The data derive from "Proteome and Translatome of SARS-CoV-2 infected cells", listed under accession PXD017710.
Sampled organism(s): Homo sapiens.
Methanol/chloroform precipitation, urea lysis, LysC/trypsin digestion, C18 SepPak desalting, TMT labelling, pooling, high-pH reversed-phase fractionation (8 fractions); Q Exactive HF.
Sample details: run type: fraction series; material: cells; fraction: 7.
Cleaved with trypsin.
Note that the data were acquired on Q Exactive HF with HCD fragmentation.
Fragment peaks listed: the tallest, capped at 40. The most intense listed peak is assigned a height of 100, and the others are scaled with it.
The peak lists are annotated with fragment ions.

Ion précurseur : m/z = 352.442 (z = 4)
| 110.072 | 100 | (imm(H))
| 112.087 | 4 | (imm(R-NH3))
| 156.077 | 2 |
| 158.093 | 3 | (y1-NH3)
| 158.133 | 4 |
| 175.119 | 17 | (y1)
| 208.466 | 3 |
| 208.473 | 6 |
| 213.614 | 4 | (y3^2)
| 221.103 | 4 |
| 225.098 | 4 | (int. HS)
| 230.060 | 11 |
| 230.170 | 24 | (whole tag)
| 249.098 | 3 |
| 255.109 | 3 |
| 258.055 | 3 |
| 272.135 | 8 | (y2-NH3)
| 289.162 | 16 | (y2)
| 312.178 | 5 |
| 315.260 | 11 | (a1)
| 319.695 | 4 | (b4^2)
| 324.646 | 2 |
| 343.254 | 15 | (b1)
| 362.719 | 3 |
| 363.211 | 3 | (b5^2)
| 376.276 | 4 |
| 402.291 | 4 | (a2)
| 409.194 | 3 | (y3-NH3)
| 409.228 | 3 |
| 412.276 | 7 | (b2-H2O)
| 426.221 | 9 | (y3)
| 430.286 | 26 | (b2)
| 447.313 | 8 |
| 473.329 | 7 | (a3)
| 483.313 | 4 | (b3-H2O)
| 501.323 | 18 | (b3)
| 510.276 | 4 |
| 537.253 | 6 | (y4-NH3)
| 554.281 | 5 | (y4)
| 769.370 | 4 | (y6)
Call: (tmt)-ISAHSQQHNR - 99%
Mods: a TMT 6/10/11-plex tag on the N-terminus
Elemental formula: C55[13C]4H96N21[15N]O18
Share of listed intensity explained: 82%
Backbone bonds with an ion: 9 of 9
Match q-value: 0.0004
Source protein: Small ribosomal subunit protein bS6m (MRPS6, P82932)
Position in protein: 51-60